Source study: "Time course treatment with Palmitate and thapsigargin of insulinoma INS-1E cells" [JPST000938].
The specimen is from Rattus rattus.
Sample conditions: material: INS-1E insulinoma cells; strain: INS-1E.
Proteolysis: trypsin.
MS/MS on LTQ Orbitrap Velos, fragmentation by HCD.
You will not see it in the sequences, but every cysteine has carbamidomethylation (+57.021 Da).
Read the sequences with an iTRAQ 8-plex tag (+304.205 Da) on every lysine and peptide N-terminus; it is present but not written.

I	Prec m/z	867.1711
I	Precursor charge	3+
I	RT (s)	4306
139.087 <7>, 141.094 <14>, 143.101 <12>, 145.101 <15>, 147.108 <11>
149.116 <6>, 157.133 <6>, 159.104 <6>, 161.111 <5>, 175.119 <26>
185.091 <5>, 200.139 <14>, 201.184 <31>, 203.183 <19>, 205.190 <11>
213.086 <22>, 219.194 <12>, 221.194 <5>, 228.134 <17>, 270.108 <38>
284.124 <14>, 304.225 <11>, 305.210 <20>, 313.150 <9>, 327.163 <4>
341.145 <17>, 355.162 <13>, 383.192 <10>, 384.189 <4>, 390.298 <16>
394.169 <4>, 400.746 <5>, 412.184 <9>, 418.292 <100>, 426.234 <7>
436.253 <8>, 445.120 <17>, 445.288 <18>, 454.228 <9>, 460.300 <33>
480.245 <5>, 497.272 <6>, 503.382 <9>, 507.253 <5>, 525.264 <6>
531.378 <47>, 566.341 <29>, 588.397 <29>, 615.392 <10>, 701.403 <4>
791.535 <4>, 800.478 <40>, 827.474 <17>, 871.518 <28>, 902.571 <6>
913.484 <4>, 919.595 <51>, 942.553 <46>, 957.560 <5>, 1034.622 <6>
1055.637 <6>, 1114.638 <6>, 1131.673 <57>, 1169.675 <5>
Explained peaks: b1 418.292, y8 1131.673, y6 919.595, b2 531.378, b7 942.553, b5 800.478, internal GPD 270.108, y6(2+) 460.300, b3 588.397, y8(2+) 566.341, b6 871.518, y1 175.119, internal PD 213.086, whole tag 305.210, internal GPDA 341.145, internal IN 228.134, a1 390.298, internal IN-28 200.139, internal PDA 284.124, internal PDAA 355.162, internal LGPD 383.192, a2 503.382, internal PDGAL 454.228, internal PDGALA 525.264, y6-17 902.571, y7 1034.622, y8-17 1114.638, b8 1055.637, internal PD-28 185.091, b9 1169.675, internal LGPD iso1 384.189, y4 791.535
Sequences that fit: {"LLGPDAAINLADPDGALAKR": "very high"}
Elemental formula: C101[13C]14H195N31[15N]2O34 | Calculated mass: 2598.4955 Da | Bonds covered: 13 of 19 | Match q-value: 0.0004 | Protein: Dynactin subunit 2 (Dctn2, Q6AYH5) | Protein positions: 157-176 | Neutral mass: 2598.491 Da | Residues the ladder does not order: P4-D5, L10-D12, G15-A16, L17-K19